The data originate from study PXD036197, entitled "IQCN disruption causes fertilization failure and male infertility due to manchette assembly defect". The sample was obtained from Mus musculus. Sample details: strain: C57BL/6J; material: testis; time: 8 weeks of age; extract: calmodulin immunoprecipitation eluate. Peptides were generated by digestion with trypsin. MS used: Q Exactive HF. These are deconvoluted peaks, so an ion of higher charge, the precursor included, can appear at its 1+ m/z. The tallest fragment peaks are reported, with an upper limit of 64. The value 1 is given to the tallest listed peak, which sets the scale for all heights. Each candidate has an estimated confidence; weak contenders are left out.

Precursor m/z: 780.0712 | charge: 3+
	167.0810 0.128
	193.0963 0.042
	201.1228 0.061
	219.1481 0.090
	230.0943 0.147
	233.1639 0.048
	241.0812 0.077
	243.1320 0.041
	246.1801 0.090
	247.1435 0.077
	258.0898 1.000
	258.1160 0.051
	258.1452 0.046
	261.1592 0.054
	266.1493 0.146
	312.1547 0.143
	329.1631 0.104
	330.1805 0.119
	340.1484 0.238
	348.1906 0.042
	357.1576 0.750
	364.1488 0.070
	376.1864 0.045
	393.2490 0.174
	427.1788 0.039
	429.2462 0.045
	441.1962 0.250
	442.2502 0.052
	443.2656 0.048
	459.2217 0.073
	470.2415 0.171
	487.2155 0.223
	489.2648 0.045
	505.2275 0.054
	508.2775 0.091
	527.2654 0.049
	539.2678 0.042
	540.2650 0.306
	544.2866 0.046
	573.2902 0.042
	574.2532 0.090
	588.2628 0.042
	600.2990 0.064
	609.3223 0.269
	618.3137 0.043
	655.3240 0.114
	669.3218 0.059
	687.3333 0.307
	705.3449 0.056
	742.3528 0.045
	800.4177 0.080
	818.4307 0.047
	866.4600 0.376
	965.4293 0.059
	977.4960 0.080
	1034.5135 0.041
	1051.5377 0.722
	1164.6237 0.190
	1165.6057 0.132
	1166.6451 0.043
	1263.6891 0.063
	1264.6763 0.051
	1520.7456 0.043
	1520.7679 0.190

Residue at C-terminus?
Lysine (K).

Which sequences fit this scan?
EEVFLSIPC[Carbamidomethyl]VLGQSGITDFVK (confident, 99%)

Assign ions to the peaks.
201.1228 internal LS | 219.1481 internal VF-CO | 230.0943 internal PC[Carbamidomethyl]-CO | 233.1639 internal FL-CO | 241.0812 b2-H2O | 246.1801 y2 | 247.1435 internal VF | 258.0898 internal PC[Carbamidomethyl] | 258.1452 internal SGI | 261.1592 internal FL | 330.1805 internal FLS-H2O | 340.1484 b3-H2O | 348.1906 internal FLS | 357.1576 internal PC[Carbamidomethyl]V | 364.1488 internal TDF | 376.1864 internal EVF | 393.2490 y3 | 470.2415 internal IPC[Carbamidomethyl]V | 487.2155 b4-H2O | 505.2275 b4 | 508.2775 y4 | 527.2654 internal PC[Carbamidomethyl]VLG | 600.2990 b5-H2O | 609.3223 y5 | 618.3137 b5 | 655.3240 internal PC[Carbamidomethyl]VLGQ | 687.3333 b6-H2O | 705.3449 b6 | 800.4177 b7-H2O | 818.4307 b7 | 866.4600 y8 | 977.4960 y9-NH3 | 1034.5135 y10-NH3 | 1051.5377 y10 | 1164.6237 y11 | 1263.6891 y12 | 1520.7679 y14